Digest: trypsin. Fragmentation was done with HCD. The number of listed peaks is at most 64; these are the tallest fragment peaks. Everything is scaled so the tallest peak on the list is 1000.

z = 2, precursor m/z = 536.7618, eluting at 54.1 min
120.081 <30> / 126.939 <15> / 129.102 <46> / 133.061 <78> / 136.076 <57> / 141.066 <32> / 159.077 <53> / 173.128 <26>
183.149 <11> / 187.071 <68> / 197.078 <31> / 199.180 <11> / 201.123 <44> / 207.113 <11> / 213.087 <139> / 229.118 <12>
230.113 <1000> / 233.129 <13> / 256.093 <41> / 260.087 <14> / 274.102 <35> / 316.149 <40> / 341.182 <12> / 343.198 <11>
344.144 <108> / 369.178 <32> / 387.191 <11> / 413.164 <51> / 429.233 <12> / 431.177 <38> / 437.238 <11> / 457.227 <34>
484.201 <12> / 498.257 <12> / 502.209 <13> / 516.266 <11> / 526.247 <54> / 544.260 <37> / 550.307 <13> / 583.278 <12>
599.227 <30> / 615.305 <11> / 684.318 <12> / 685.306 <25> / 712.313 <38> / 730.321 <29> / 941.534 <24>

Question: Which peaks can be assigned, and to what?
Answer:
y1: 133.06
y2: 230.11
y3: 343.20
b2: 187.07
b3: 274.10
b4: 387.19
b5: 502.21
b7: 730.32
y2-17: 213.09
b3-18: 256.09
b4-18: 369.18
b5-18: 484.20
b6-18: 599.23
b7-18: 712.31
a2: 159.08
internal-SI-28: 173.13
internal-SI: 201.12
internal-ID: 229.12
internal-SID: 316.15
internal-IDD: 344.14
internal-SIDD: 431.18
internal-IDDL: 457.23

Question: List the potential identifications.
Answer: GESIDDLIPN
How sure: 99%
Could also be: none in contention

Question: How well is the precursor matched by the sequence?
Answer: The expected m/z is 536.7615, making the error +0.6 ppm.

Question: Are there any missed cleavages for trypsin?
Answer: The peptide contains none.